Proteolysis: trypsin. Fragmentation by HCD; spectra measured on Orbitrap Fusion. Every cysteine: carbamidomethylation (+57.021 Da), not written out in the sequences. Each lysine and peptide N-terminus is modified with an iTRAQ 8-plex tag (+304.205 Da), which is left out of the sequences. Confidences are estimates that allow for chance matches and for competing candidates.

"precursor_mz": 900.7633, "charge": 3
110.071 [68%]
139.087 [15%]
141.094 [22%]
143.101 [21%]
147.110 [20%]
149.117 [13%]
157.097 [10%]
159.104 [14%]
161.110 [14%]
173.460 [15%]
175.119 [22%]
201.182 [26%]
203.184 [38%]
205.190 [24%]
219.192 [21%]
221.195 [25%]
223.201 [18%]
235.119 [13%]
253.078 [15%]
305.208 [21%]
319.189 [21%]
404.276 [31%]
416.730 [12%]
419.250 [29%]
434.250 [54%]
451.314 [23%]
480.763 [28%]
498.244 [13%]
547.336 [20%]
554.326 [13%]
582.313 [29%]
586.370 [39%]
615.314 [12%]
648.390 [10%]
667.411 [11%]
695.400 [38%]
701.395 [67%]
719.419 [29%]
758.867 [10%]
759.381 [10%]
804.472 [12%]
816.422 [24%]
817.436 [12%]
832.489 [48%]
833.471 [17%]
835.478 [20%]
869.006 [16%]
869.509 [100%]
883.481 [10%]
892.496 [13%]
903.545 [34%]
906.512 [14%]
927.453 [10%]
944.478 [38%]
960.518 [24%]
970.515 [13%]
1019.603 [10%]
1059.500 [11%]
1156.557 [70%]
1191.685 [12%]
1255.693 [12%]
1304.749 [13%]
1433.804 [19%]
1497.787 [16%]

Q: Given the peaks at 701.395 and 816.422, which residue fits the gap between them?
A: A gap of 115.027 fits asparagine (N) with deamidation, residue mass 115.027.

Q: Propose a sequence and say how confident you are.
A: NYLHQWTCHPDQN(+0.98)DVIQAR (0.99)

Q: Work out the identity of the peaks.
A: Imm-H at 110.071, y1+ at 175.119, b4++ at 416.730, b1+ at 419.250, b5++ at 480.763, a2+ at 554.326, b2+ at 582.313, y5+ at 586.370, b7-H2O++ at 615.314, a3+ at 667.411, b3+ at 695.400, y6+ at 701.395, y7+ at 816.422, y8-NH3+ at 927.453, y8+ at 944.478, b5+ at 960.518, y9+ at 1059.500, y10+ at 1156.557

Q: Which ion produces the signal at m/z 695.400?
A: Peak m/z 695.400 -> b3+: the first 3 residues (NYL), charge 1+.